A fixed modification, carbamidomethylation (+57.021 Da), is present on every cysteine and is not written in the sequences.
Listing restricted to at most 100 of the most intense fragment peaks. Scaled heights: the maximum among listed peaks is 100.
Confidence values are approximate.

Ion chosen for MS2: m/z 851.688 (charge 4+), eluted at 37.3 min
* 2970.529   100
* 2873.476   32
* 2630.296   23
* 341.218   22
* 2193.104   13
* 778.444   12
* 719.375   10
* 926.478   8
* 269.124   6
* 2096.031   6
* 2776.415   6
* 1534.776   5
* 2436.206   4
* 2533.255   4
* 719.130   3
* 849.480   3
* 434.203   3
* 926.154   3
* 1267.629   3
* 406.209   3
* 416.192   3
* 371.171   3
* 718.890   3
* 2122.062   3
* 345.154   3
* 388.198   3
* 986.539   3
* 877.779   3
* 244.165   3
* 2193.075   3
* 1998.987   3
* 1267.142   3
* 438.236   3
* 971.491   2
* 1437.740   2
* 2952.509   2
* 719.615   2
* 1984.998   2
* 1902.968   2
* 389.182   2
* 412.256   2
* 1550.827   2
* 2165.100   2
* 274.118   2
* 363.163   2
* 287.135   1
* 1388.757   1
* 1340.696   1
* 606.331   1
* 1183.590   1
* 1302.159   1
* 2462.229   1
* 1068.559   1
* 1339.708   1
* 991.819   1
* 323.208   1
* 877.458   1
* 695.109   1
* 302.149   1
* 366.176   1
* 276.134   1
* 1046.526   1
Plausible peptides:
* AGFSAPPPASRPPGGGPPPSAGGPPQQHAPPTAAPPK (good)
Elemental formula: C153H231N45O44
Calculated mass: 3402.7222 Da
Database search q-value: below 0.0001
Order not shown by the fragments: A1-F3, P8-P17, P18-G23, P25-Q27, P30-A33, P36-K37
Assignments:
- 244.165: y2
- 341.218: y3
- 412.256: y4
- 778.444: y8
- 849.480: y9
- 986.539: y10
- 1339.708: y13
- 718.890: y14^2+
- 1902.968: y20
- 2776.415: y30
- 926.154: y30^3+
- 2873.476: y31
- 2970.529: y32
- 276.134: b3
- 363.163: b4
- 434.203: b5
- 323.208: y3-H2O
- 2952.509: y32-H2O
- 345.154: b4-H2O
- 416.192: b5-H2O
- 406.209: a5
- 269.124: internal-PGGG
- 366.176: internal-PPGGG
- 438.236: internal-PPTAA
- 606.331: internal-PPPASR

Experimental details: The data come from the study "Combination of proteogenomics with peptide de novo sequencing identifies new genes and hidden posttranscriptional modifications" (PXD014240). The sample material stems from Sordaria macrospora. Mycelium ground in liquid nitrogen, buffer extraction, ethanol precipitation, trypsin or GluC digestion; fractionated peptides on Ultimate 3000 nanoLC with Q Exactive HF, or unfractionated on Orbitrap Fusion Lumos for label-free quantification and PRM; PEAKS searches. Digestion protease: trypsin.